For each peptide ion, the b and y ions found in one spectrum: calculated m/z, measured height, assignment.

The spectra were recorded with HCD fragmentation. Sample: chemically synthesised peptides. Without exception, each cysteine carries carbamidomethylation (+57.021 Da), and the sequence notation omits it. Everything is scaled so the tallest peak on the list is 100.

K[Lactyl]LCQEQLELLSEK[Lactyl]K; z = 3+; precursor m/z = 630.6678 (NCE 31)
147.113 <94> <y1>, 301.652 <20> <b4(2+)>, 314.207 <49> <b2>, 347.229 <68> <y2>, 474.238 <51> <b3>, 476.271 <32> <y3>
486.745 <41> <b7(2+)>, 563.304 <100> <y4>, 580.332 <10> <y9(2+)>, 676.388 <57> <y5>, 707.866 <1> <b11(2+)>, 789.472 <49> <y6>
918.514 <25> <y7>, 972.482 <6> <b7>, 1031.598 <6> <y8>, 1101.525 <3> <b8>, 1288.699 <2> <y10>, 1543.767 <6> <b12>

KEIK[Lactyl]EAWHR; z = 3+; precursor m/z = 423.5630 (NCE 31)
156.593 <6> <y2(2+)>, 175.119 <91> <y1>, 249.632 <18> <y3(2+)>, 258.145 <15> <b2>, 286.176 <17> <b4(2+)>, 312.178 <87> <y2>
350.697 <9> <b5(2+)>, 386.216 <45> <b6(2+)>, 449.730 <10> <y6(2+)>, 498.257 <100> <y3>, 506.272 <16> <y7(2+)>, 547.785 <7> <b8(2+)>
569.294 <71> <y4>, 570.793 <16> <y8(2+)>, 698.337 <27> <y5>, 771.425 <14> <b6>, 898.453 <20> <y6>, 957.504 <1> <b7>
1011.537 <1> <y7>

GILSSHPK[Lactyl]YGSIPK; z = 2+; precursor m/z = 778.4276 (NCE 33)
147.113 <16> <y1>, 171.113 <8> <b2>, 244.166 <100> <y2>, 284.197 <6> <b3>, 357.250 <3> <y3>, 371.229 <3> <b4>
501.303 <4> <y5>, 549.801 <3> <y9(2+)>, 593.317 <2> <y10(2+)>, 595.320 <18> <b6>, 636.833 <3> <y11(2+)>, 664.366 <2> <y6>
693.375 <5> <y12(2+)>, 864.483 <5> <y7>, 892.489 <5> <b8>, 961.535 <28> <y8>, 1055.552 <8> <b9>, 1098.594 <4> <y9>
1112.573 <6> <b10>, 1185.626 <4> <y10>, 1199.605 <25> <b11>, 1272.658 <6> <y11>, 1312.690 <19> <b12>, 1385.742 <3> <y12>

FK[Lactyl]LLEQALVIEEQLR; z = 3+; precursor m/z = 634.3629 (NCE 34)
175.119 <18> <y1>, 288.203 <4> <y2>, 348.192 <17> <b2>, 352.205 <5> <b5(2+)>, 394.219 <3> <y6(2+)>, 416.234 <17> <b6(2+)>
416.262 <9> <y3>, 451.753 <10> <b7(2+)>, 461.276 <18> <b3>, 508.295 <2> <b8(2+)>, 545.304 <29> <y4>, 574.360 <14> <b4>
674.347 <60> <y5>, 703.403 <15> <b5>, 787.431 <100> <y6>, 831.461 <12> <b6>, 886.499 <68> <y7>, 902.498 <39> <b7>
999.583 <14> <y8>, 1015.582 <5> <b8>, 1070.620 <6> <y9>